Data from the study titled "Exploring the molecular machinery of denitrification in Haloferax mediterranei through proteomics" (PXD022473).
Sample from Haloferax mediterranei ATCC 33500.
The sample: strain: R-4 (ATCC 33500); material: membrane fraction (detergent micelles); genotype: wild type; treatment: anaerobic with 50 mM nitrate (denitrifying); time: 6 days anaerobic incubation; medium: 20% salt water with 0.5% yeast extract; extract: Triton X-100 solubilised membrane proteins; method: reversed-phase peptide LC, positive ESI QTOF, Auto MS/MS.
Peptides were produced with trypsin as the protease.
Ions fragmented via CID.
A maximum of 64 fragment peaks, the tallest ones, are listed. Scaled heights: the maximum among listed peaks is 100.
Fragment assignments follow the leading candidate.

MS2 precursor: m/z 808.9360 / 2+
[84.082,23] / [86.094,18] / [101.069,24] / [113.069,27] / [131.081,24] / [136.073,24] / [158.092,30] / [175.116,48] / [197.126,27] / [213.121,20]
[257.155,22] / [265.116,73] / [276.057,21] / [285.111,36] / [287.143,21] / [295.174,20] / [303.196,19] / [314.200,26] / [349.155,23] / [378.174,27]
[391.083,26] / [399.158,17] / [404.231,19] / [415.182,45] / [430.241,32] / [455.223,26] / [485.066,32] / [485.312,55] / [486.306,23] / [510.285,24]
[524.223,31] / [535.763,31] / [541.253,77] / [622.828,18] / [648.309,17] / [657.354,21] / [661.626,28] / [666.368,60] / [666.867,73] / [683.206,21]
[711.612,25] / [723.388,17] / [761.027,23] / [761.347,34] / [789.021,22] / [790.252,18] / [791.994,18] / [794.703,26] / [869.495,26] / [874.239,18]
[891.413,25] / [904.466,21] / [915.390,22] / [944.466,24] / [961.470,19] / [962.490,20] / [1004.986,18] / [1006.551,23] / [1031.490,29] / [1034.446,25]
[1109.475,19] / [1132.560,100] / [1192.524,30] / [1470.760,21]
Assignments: y5+ (485.31), y9+ (869.50), y10+ +H (1006.55), y13++ +PVE (666.37), b9+ (904.47), b11+ +ID (1132.56), b15+ (1470.76), y13-H2O++ (657.35), K-NH3 immonium (84.08), L/I immonium (86.09), y13++ iso1 (666.87)
Candidates, best first:
1. IGDPVEHGVIDPAAVK 90%
Chemical formula: C72H117N19O23
Monoisotopic mass: 1615.8570 Da
Mass error: +0.3 ppm
Share of listed intensity explained: 24%
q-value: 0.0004
Residues whose order the peaks leave open: I1-D3, P4-E6, G8-V9, I10-D11, P12-V15